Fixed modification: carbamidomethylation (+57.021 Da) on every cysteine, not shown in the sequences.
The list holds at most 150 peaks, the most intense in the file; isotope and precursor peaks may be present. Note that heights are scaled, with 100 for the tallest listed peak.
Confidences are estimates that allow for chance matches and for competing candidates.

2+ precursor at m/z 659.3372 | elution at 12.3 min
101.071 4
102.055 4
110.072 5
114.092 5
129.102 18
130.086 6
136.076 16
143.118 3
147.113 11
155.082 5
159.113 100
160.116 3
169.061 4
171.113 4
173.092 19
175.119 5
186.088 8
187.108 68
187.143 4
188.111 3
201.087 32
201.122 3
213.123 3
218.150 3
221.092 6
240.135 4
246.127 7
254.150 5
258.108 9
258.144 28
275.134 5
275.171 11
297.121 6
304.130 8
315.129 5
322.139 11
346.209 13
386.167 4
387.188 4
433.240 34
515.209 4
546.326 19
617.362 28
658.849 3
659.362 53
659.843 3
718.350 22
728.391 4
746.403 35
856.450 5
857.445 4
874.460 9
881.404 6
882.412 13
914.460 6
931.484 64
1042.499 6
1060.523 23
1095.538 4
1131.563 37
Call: SVAEGQEALSAGAK
Conf.: 99%
Chemical formula: C54H92N16O22
Mass error: +2.0 ppm
Share of listed intensity explained: 76%
Cleavages seen: 12 of 13
Precursor neutral mass: 1316.660 Da
Residues whose order the peaks leave open: S1-V2
Peak assignments: 101.07 imm(Q) | 102.06 imm(E) | 129.10 y1-H2O | 130.09 y1-NH3 | 143.12 int(VA-CO) | 147.11 y1 | 159.11 a2 | 160.12 a2 M+1 | 171.11 int(VA) | 173.09 int(AE-CO) | 186.09 int(GQ) | 187.11 b2 | 188.11 b2 M+1 | 201.09 int(AE) | 201.12 y2-NH3 | 218.15 y2 | 240.14 b3-H2O | 258.11 int(QE) | 258.14 b3 | 275.17 y3 | 297.12 int(EGQ-H2O) | 315.13 int(EGQ) | 346.21 y4 | 386.17 int(AEGQ) | 387.19 b4 | 433.24 y5 | 546.33 y6 | 617.36 y7 | 728.39 y8-H2O | 746.40 y8 | 856.45 y9-H2O | 857.45 y9-H2O M+1 | 874.46 y9 | 914.46 y10-NH3 | 931.48 y10 | 1060.52 y11 | 1131.56 y12

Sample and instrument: Source organism: Medicago x varia. Digestion protease: trypsin.